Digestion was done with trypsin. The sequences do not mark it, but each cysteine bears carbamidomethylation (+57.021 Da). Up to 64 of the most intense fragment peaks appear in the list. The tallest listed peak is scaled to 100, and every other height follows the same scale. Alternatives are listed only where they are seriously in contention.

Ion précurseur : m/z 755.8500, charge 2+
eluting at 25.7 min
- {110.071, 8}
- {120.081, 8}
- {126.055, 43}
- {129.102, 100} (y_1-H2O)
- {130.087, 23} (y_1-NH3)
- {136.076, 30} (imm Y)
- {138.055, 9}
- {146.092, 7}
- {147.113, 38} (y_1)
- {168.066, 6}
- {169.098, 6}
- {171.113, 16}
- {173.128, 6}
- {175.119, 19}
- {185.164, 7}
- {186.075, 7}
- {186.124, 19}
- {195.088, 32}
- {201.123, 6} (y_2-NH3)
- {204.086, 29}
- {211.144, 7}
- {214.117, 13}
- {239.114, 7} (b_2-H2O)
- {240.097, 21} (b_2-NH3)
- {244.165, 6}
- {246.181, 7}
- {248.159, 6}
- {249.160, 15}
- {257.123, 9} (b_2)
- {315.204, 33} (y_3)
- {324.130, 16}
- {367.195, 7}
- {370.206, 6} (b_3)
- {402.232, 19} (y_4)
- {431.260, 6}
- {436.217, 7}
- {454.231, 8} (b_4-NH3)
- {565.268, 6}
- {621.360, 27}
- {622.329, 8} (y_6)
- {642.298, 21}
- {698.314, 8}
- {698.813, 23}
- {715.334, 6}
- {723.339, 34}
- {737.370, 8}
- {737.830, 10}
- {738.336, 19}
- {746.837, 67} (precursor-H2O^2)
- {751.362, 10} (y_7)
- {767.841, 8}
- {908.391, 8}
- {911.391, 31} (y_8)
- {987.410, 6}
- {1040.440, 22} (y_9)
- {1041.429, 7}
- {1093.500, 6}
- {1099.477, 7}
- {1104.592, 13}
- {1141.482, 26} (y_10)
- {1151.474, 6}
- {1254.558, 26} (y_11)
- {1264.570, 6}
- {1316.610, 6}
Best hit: QQLTECEGYSPAK
Conf.: strong
Competing matches: none close
Modified residues: only the fixed ones
Molecular formula: C63H99N17O24S
Monoisotopic mass: 1509.6770 Da
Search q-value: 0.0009
Order not fixed by the main ion series: G8-Y9, P11-A12